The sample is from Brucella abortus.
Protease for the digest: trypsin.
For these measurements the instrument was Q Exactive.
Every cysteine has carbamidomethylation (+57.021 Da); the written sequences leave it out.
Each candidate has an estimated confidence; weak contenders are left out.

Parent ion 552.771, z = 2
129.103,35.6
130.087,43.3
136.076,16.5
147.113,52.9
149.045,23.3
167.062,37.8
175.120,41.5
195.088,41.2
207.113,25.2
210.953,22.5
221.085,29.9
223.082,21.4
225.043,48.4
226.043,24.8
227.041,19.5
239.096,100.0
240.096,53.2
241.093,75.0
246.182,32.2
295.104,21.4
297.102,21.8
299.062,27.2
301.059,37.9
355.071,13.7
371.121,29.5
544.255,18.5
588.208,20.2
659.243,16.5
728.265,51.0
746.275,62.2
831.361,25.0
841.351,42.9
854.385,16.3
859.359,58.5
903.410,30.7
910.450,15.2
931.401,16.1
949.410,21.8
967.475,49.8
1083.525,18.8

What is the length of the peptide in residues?
Peptide length = 10 residues.

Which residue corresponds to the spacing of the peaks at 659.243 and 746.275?
A residue mass of 87.032, that of serine (S), matches the observed gap of 87.032.

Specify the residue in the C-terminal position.
Lysine, K.

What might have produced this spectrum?
1. HGYDDASLVK, 99%

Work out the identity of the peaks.
147.113 (y1); 246.182 (y2); 910.450 (y8); 967.475 (y9); 195.088 (b2); 588.208 (b5); 659.243 (b6); 746.275 (b7); 859.359 (b8); 129.103 (y1-H2O); 130.087 (y1-NH3); 728.265 (b7-H2O); 841.351 (b8-H2O); 831.361 (a8); 544.255 (precursor-NH3++); 136.076 (immonium Y)

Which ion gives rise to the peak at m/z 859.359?
The m/z 859.359 peak is b8, meaning the first 8 residues (HGYDDASL), charge 1+.

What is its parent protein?
Renal dipeptidase family protein (BruAb2_0572, Q578E5), residues 321 to 330.

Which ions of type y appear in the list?
y1, y2, y8 and y9.